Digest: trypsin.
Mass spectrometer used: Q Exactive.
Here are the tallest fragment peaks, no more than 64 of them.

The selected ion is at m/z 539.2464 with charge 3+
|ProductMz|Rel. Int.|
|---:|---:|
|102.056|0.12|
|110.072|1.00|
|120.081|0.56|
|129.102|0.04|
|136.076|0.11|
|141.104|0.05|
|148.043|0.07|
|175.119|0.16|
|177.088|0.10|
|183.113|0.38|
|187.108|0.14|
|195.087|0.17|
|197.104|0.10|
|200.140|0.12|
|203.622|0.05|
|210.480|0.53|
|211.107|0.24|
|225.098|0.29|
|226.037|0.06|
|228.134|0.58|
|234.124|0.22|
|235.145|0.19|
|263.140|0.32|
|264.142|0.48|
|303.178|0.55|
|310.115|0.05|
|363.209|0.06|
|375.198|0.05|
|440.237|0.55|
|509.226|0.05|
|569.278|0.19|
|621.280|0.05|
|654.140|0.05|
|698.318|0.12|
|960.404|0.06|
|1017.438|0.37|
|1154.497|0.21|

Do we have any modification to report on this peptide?
No modification to report.

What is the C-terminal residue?
That is arginine (R).

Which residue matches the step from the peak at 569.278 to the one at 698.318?
The difference is 129.040, which corresponds to glutamate (E), residue mass 129.043.

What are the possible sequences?
LNFSHGDFEEHGAR, probability 0.99

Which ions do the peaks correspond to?
102.056	E immonium
110.072	H immonium
120.081	F immonium
175.119	y1+
195.087	int. HG
197.104	int. SH-CO
200.140	a2+
211.107	b2-NH3+
225.098	int. SH
228.134	b2+
303.178	y3+
310.115	int. HGD
375.198	b3+
440.237	y4+
509.226	y9++
569.278	y5+
698.318	y6+
1017.438	y9+
1154.497	y10+